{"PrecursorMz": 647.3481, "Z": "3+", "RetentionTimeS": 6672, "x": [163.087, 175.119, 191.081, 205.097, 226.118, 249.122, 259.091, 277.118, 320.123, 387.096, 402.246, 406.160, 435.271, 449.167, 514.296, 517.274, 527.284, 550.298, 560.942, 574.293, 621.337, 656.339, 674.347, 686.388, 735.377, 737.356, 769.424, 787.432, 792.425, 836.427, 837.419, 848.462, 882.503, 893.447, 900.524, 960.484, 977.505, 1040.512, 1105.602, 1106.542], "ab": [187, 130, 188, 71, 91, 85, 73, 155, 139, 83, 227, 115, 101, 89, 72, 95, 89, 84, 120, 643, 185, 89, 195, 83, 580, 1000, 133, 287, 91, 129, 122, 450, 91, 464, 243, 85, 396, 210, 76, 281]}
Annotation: 175.119 y1; 402.246 y3; 517.274 y4; 574.293 y5; 737.356 y6; 836.427 y7; 893.447 y8; 1040.512 y9; 527.284 b5; 674.347 b6; 787.432 b7; 900.524 b8; 656.339 b6-H2O; 769.424 b7-H2O; 882.503 b8-H2O; 205.097 internal FG; 226.118 internal PQ; 686.388 internal PQSLFI
Leading candidate: TPQSLFILFGVYGDVQR
How sure: 99%
Mods: none; Molecular formula: C91H138N22O25; Precursor error: +1.1 ppm; Share of listed intensity explained: 53%; Organism: Homo sapiens; Observed mass: 1939.022 Da

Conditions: The analysed material came from Homo sapiens. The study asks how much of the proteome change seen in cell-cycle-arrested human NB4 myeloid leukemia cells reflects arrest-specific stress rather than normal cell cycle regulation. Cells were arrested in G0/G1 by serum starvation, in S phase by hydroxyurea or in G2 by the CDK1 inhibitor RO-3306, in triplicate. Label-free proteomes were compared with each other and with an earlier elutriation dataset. Recorded for this sample: strain: NB4; material: cells; medium: RPMI-1640; method: label-free nanoLC-MS/MS, Q Exactive, Top10 HCD. Tandem mass spectra were obtained by HCD.